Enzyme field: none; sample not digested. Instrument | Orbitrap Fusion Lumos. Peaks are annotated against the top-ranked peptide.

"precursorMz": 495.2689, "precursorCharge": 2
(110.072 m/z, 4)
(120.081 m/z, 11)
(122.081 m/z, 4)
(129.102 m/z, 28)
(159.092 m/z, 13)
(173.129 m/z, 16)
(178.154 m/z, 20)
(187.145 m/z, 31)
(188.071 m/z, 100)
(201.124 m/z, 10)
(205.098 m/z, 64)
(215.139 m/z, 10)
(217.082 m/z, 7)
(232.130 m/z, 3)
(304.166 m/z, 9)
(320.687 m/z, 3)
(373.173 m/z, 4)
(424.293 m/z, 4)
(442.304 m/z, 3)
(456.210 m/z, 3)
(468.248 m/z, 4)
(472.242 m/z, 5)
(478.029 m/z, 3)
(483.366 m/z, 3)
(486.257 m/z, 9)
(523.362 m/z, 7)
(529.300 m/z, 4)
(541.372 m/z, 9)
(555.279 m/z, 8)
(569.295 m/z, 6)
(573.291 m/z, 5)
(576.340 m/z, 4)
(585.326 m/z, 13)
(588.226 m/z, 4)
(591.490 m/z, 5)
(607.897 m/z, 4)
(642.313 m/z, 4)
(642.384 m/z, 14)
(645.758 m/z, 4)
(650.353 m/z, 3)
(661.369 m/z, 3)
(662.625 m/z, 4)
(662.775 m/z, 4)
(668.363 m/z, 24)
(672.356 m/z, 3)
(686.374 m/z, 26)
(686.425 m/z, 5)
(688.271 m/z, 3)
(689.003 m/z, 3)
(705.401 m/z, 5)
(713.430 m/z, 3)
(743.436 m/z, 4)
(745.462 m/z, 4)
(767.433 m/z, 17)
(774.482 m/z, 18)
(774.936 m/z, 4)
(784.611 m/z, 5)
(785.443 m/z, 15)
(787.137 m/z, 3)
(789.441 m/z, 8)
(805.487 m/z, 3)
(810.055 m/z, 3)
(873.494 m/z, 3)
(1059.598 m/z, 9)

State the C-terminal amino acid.
W = tryptophan.

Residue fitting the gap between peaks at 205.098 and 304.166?
Delta = 99.068; match: valine (V) (residue mass 99.068).

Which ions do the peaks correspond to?
205.098,y1
304.166,y2
745.462,y6
373.173,b3
486.257,b4
585.326,b5
686.374,b6
785.443,b7
468.248,b4-18
668.363,b6-18
767.433,b7-18
217.082,a2
442.304,KLVT internal
159.092,immonium W

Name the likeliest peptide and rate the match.
DEKLVTVW (99%)

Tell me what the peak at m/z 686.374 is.
m/z 686.374: b6, the first 6 residues (DEKLVT), charge 1+.

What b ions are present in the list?
b3, b4, b5, b6 and b7.

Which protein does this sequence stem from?
Serine/threonine-protein phosphatase 6 catalytic subunit (PPP6C, O00743), residues 249 to 256.

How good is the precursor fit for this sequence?
Expected m/z 495.2687; deviation +0.3 ppm.